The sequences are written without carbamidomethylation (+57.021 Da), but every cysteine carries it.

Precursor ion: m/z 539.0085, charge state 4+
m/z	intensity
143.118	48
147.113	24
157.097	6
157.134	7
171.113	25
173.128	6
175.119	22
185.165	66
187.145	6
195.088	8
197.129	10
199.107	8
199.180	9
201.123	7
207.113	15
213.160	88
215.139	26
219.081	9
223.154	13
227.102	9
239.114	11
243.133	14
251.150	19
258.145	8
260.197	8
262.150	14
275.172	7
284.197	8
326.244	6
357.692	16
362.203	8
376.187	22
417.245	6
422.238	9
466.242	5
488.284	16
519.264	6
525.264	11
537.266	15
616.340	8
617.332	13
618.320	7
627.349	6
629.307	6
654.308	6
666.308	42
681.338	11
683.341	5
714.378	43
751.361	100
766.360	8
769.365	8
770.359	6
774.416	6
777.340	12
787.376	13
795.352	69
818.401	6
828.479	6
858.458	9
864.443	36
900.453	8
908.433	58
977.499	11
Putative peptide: HLQSYHIHGFDHNFCLK
ID confidence: 0.90
PTMs: only the fixed ones
Chemical formula: C98H137N29O25S
Theoretical neutral mass: 2152.0061 Da
Error: -0.6 ppm
Matched intensity: 10%
Cleavages seen: 9 of 16
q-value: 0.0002
Protein: Galactose mutarotase (Galm, Q66HG4)
Taxon: Rattus norvegicus
Neutral mass: 2152.005 Da
Residues whose order the peaks leave open: H1-L2, Q3-S4, I7-G9, F10-D11, N13-C15
Fragment matches: y1 (147.113); y2 (260.197); y5 (681.338); y6 (818.401); b2 (251.150); b4 (466.242); b5 (629.307); b6 (766.360); b9++ (537.266); a2 (223.154)
Apparently also in the isolation window: GLLEEDFQK/2 at m/z 539.78, with b2 (171.113); y2 (275.172); b3 (284.197); y3 (422.238); y5 (666.308); y6 (795.352); y7 (908.433)

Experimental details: The sample is from Rattus norvegicus. The sample: strain: Sprague-Dawley; material: liver; treatment: disulfiram; dose: 100 mg/kg body weight; medium: standard diet; time: 12 weeks. Proteins were proteolysed with trypsin. Data were collected with HCD fragmentation on Q Exactive.